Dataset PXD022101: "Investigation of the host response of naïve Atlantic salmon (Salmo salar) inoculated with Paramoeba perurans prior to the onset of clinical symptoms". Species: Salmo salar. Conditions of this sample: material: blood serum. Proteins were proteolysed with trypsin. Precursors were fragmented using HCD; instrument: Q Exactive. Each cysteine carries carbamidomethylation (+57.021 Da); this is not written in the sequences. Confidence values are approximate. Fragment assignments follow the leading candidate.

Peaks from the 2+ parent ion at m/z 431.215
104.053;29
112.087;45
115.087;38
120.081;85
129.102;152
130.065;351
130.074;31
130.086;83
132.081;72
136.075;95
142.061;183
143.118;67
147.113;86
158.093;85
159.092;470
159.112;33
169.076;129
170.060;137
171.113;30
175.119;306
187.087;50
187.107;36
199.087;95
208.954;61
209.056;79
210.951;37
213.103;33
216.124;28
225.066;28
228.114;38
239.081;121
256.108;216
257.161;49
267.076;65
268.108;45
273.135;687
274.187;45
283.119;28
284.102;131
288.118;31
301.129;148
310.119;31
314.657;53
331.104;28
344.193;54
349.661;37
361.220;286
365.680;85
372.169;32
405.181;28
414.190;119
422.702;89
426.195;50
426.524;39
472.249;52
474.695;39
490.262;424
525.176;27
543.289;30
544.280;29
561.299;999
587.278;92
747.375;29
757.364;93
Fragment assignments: y1+ at 175.119 | y2+ at 274.187 | y3+ at 361.220 | y4+ at 490.262 | y5+ at 561.299 | y6+ at 747.375 | b2+ at 301.129 | b3+ at 372.169 | y1-NH3+ at 158.093 | y2-NH3+ at 257.161 | y3-NH3+ at 344.193 | y4-H2O+ at 472.249 | y5-H2O+ at 543.289 | y6-NH3++ at 365.680 | b2-H2O+ at 283.119 | b2-NH3+ at 284.102 | a2+ at 273.135 | prec-NH3++ at 422.702 | int(SV-CO) at 159.112 | int(SV) at 187.107 | int(AES) at 288.118 | imm R-NH3 at 112.087 | imm W at 159.092
Call: NWAESVR
How sure: almost certain, 99%
Alternative assignments: none found
PTMs: none | Theoretical neutral mass: 860.4141 Da | Share of listed intensity explained: 57% | Bonds covered: 6 of 6 | Measured neutral mass: 860.415 Da